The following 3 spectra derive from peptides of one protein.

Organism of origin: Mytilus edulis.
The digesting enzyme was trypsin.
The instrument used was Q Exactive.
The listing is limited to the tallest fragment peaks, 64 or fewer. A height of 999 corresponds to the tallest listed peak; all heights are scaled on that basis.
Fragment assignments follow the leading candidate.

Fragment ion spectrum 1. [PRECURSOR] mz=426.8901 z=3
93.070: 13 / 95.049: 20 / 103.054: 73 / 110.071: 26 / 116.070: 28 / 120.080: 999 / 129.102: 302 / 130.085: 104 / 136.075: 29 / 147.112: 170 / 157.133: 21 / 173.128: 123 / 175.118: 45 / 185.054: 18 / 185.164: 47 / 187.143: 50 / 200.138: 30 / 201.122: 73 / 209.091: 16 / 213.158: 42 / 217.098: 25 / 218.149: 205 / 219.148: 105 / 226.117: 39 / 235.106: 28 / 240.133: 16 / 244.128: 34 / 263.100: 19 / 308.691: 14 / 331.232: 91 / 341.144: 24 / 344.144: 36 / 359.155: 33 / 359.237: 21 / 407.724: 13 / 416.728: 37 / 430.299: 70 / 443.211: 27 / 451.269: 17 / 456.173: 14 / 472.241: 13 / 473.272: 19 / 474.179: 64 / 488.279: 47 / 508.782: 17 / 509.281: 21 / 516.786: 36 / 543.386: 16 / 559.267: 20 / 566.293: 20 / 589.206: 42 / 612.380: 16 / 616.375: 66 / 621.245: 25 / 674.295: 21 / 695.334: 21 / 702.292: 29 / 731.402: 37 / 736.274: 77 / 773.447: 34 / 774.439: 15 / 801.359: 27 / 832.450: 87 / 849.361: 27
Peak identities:
120.080 → F immonium
129.102 → y1-18
130.085 → y1-17
147.112 → y1
185.164 → int(IV-28)
200.138 → y2-18
201.122 → y2-17
213.158 → int(IV)
218.149 → y2
235.106 → a2
244.128 → int(DK)
263.100 → b2
331.232 → y3
344.144 → int(DDI)
359.155 → int(N[+0.9840]DK)
430.299 → y4
443.211 → int(DDIV)
451.269 → y8^2
472.241 → int(KDDI)
474.179 → int(N[+0.9840]DKD)
508.782 → y9^2
509.281 → y9^2 M+1
543.386 → y5
566.293 → y10^2
621.245 → b5
736.274 → b6
849.361 → b7
Proposed peptide: FN[+0.9840]DKDDIVIAK, 0.99

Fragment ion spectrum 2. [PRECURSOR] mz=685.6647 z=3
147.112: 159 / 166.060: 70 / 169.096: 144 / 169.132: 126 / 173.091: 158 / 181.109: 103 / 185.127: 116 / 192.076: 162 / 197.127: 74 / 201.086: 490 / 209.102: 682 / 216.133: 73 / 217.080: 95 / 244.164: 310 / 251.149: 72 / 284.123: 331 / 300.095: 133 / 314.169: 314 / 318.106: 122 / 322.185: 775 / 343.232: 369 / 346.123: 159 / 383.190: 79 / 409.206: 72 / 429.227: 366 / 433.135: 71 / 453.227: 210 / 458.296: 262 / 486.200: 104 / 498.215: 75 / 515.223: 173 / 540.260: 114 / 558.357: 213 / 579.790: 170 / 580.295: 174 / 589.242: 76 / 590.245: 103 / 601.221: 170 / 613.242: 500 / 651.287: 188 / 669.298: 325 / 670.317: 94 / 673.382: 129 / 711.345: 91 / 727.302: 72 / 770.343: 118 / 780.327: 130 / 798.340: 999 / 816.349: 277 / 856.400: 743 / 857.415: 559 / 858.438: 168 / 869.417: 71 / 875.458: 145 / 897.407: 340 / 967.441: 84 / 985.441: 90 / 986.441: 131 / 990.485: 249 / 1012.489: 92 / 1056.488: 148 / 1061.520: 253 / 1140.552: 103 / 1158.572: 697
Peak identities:
147.112 → y1
169.096 → int(PA)
169.132 → int(VP-28)
181.109 → a2
197.127 → int(VP)
209.102 → b2
216.133 → int(SK)
217.080 → int(SE)
251.149 → int(HL)
284.123 → int(PAD)
318.106 → int(DW[+15.9949])
322.185 → b3
343.232 → y3
346.123 → int(SEE)
383.190 → int(VPAD)
429.227 → y7-18^2
433.135 → int(DW[+15.9949]D)
453.227 → b4
540.260 → b5
558.357 → y5
579.790 → y10^2
580.295 → y10^2 M+1
601.221 → int(PADW[+15.9949]D)
651.287 → b6-18
669.298 → b6
673.382 → y6
770.343 → a7
780.327 → b7-18
798.340 → b7
858.438 → y7-17
869.417 → a8
875.458 → y7
897.407 → b8
990.485 → y8
1061.520 → y9
1140.552 → y10-18
1158.572 → y10
Proposed peptide: AHLMSEEVPADW[+15.9949]DSKPVK, 0.90

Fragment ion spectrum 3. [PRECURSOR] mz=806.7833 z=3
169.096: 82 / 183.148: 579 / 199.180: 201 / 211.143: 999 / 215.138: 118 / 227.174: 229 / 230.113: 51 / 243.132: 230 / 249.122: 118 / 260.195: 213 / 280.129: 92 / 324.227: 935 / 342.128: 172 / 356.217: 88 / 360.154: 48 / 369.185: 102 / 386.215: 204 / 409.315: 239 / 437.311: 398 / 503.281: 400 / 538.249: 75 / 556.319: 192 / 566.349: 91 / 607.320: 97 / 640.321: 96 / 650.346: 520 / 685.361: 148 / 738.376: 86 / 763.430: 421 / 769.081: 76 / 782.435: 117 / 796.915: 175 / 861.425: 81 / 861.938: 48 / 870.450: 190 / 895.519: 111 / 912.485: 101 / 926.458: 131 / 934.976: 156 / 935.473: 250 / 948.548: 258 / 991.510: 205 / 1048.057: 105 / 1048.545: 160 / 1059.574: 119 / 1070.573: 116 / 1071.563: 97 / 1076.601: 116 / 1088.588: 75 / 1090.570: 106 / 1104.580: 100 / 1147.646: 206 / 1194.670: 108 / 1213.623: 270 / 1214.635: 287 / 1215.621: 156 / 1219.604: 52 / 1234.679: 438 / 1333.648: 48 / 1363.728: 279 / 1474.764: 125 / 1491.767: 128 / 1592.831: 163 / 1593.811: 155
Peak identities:
183.148 → a2
199.180 → int(LI-28)
211.143 → b2
215.138 → int(IE-28)
227.174 → int(LI)
230.113 → int(TQ)
243.132 → int(IE)
249.122 → int(FT)
260.195 → y2
324.227 → b3
356.217 → int(IIE)
409.315 → a4
437.311 → b4
503.281 → y5
566.349 → int(PLIIE)
650.346 → y6
763.430 → y7
769.081 → y20^3
796.915 → y14^2
861.938 → y15-17^2
870.450 → y15^2
926.458 → y16-17^2
934.976 → y16^2
935.473 → y16^2 M+1
948.548 → y8
991.510 → y17^2
1048.057 → y18^2
1059.574 → y9-17
1071.563 → b19-17^2
1076.601 → y9
1104.580 → y19^2
1147.646 → y10
1234.679 → y11
1363.728 → y12
1474.764 → y13-17
1491.767 → y13
1592.831 → y14
Proposed peptide: LPLIIEFTQESAQK[+57.0215]IFGGEIK, 0.90

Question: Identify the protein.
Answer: Protein disulfide-isomerase (MEDL_49254, A0A8S3TYR7).

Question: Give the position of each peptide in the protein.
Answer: LPLIIEFTQESAQKIFGGEIK (230-250), AHLMSEEVPADWDSKPVK (349-366), FNDKDDIVIAK (410-420).

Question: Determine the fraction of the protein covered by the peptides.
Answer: 10% of the protein: 50 of 497 residues.